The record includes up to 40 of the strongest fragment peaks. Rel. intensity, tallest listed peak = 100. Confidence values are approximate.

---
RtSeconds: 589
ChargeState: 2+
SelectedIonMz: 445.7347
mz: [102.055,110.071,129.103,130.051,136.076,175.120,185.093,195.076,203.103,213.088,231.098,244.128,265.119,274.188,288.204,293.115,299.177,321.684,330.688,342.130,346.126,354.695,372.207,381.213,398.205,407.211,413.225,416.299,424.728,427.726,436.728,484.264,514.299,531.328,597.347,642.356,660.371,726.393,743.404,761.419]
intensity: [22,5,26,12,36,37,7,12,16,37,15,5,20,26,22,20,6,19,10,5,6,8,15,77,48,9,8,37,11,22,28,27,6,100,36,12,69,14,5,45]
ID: [+42.0106]-STEDKIR
Conf.: near certain, 99%
Molecular formula: C36H63N11O15 | Intensity explained: 64% | Bond coverage: 6 of 6 | Precursor neutral mass: 889.455 Da | Order taken from the database: none
Labelled peaks:
102.055,a1
130.051,b1
175.120,y1
203.103,a2
213.088,b2-H2O
231.098,b2
244.128,int. DK
288.204,y2
321.684,y5-H2O^2+
330.688,y5^2+
342.130,b3-H2O
346.126,int. TED
372.207,y6-H2O^2+
381.213,y6^2+
416.299,y3
436.728,precursor-H2O^2+
514.299,y4-NH3
531.328,y4
642.356,y5-H2O
660.371,y5
743.404,y6-H2O
761.419,y6

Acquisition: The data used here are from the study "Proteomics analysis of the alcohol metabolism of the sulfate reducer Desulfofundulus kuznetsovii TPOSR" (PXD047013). organism=Desulfofundulus sp. TPOSR. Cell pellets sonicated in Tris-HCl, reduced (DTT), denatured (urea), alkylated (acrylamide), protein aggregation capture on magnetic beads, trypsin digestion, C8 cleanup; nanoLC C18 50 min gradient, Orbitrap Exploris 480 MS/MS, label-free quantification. Sample details: strain: TPOSR (DSM 110707); genome: GCF_011393055.1; material: cells; treatment: lactate (20 mM) as electron donor; time: mid-exponential phase. The digestion used trypsin. Fragmentation: HCD; instrument: Orbitrap Exploris 480.